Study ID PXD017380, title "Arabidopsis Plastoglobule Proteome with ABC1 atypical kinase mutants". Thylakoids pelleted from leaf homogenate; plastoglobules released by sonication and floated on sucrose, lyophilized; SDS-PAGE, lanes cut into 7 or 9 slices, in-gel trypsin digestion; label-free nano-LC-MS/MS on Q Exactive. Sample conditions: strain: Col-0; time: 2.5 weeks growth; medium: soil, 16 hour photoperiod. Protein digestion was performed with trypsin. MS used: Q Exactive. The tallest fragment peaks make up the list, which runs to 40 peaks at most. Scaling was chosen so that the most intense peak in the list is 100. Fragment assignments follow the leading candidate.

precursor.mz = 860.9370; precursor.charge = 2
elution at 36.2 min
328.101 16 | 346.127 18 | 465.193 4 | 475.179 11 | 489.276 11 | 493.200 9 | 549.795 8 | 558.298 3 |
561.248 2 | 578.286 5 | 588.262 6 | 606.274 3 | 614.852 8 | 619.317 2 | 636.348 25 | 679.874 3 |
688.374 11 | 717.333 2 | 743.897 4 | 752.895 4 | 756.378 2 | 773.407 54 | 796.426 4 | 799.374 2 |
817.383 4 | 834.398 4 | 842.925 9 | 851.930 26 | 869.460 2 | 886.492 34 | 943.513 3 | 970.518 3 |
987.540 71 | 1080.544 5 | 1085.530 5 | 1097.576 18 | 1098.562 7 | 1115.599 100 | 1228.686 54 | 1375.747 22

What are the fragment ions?
y4 = 489.276, y5 = 636.348, y6 = 773.407, y7 = 886.492, y8 = 987.540, y9 = 1115.599, y9++ = 558.298, y10 = 1228.686, y10++ = 614.852, y11 = 1375.747, y11++ = 688.374, y12++ = 752.895, y13++ = 796.426, b3 = 346.127, b4 = 493.200, b5 = 606.274, b9 = 1085.530, b12++ = 717.333, y5-NH3 = 619.317, y6-NH3 = 756.378, y7-NH3 = 869.460, y8-NH3 = 970.518, y9-H2O = 1097.576, y9-NH3 = 1098.562, y9-NH3++ = 549.795, y11-NH3++ = 679.874, y12-H2O++ = 743.897, b4-H2O = 475.179, b5-H2O = 588.262, b7-H2O = 817.383, a5 = 578.286, p-H2O++ = 851.930

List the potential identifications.
ESEFLQTLHFNSLR (confidence 0.99)

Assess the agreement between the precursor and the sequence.
Error in ppm: +0.8 (calculated m/z 860.9363).